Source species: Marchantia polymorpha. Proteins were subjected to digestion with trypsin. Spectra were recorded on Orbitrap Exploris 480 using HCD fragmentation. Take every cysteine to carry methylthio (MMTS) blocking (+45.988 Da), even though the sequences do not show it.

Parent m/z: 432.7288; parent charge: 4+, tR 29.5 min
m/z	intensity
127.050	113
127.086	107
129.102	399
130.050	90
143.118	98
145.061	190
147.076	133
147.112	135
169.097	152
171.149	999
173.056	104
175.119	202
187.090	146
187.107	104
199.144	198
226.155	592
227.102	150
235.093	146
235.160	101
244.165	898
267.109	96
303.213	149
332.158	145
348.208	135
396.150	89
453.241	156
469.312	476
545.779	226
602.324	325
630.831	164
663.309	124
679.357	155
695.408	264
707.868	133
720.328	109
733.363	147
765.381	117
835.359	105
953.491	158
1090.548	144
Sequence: VVDGPAVHEEPEPKPK
Est. probability: 99%
Stretches of unproven order: A6-V7, P11-E12, P13-K14
Identified fragments: 171.149 is a(2) | 244.165 is y(2) | 226.155 is y(2)-H2O | 469.312 is y(4) | 129.102 is y(1)-H2O | 695.408 is y(6) | 545.779 is y(9)++ | 199.144 is b(2) | 145.061 is int(DG-CO) | 630.831 is y(11)++ | 953.491 is y(8) | 453.241 is y(12)+++ | 679.357 is y(12)++ | 169.097 is int(PA) | 227.102 is int(EP) | 1090.548 is y(9) | 348.208 is y(6)++ | 147.112 is y(1) | 707.868 is y(13)++ | 663.309 is int(PAVHEE) | 765.381 is y(14)++ | 173.056 is int(DG) | 235.160 is y(4)++ | 267.109 is int(HE) | 396.150 is int(HEE)